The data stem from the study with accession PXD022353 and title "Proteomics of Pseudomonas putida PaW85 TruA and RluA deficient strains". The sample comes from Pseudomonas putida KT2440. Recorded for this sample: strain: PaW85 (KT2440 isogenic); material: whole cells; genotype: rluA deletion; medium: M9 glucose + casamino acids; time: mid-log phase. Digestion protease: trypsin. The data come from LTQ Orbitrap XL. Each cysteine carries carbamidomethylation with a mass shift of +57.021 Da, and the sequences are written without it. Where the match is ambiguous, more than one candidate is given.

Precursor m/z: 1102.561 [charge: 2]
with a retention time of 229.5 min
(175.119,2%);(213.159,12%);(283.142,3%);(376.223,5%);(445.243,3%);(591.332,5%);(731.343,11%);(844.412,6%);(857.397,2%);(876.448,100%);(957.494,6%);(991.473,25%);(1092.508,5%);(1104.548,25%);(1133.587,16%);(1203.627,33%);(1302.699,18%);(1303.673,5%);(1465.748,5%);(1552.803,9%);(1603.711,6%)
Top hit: VLYFESYVVIDPGMTTLEK - 99%
Modified residues: none; Calculated monoisotopic mass: 2203.1123 Da; Bond coverage: 10 of 18; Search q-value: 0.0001; Protein: DNA-directed RNA polymerase subunit beta' (rpoC, Q88QP1); Location: 138-156; Order taken from the database: V1-L2, F4-E5, P12-M14, T15-K19
Fragment ions:
213.159: b2
376.223: b3
591.332: y5
876.448: y8
991.473: y9
1104.548: y10
1203.627: y11
1302.699: y12
1465.748: y13
1552.803: y14